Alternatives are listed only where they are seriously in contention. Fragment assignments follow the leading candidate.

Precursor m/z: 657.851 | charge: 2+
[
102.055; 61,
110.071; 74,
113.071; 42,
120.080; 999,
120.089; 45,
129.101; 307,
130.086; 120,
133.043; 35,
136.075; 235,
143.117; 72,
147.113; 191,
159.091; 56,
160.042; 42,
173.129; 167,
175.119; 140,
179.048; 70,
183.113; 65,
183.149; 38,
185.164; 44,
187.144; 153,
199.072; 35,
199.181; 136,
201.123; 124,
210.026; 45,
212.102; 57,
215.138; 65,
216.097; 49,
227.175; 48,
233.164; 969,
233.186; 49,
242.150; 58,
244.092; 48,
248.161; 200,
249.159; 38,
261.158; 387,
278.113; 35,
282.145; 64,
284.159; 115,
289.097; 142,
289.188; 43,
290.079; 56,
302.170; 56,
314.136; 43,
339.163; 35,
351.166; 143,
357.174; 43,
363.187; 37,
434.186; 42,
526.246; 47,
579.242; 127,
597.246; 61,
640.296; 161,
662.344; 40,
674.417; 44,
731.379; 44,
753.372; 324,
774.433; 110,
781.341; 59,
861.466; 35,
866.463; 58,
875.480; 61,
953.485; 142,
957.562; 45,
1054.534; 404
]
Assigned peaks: y1 = 147.113, y2 = 248.161, y3 = 363.187, y4 = 526.246, y5 = 640.296, y6 = 753.372, y7 = 866.463, y8 = 953.485, y9 = 1054.534, b2 = 261.158, y1-H2O = 129.101, y1-NH3 = 130.086, a2 = 233.164, internal SI-CO = 173.129, internal SI-H2O = 183.113, internal IT-CO = 187.144, internal II-CO = 199.181, internal SI = 201.123, internal IT = 215.138, internal II = 227.175, internal NY = 278.113, internal ITS-H2O = 284.159, internal ITS = 302.170, F immonium = 120.080, Y immonium = 136.075
Likeliest peptide: FITSIINYDTK (prob. 99%)
Modifications: none
Elemental formula: C61H95N13O19
Neutral mass: 1313.687 Da
Cleavage: one end was not made by the enzyme

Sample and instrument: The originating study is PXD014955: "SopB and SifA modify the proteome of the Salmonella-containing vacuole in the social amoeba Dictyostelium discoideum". Organisms in this study: Dictyostelium discoideum and Salmonella enterica subsp. enterica serovar Typhimurium str. 14028S. The study asks how the Salmonella Typhimurium effectors SopB and SifA remodel the Salmonella-containing vacuole in the amoeba Dictyostelium discoideum. Fractions enriched in the vacuoles were isolated from amoebae infected with wild-type, sopB or sifA bacteria and analysed by gel-fractionated shotgun proteomics. Digested with trypsin. Instrument: Q Exactive (fragmentation by HCD).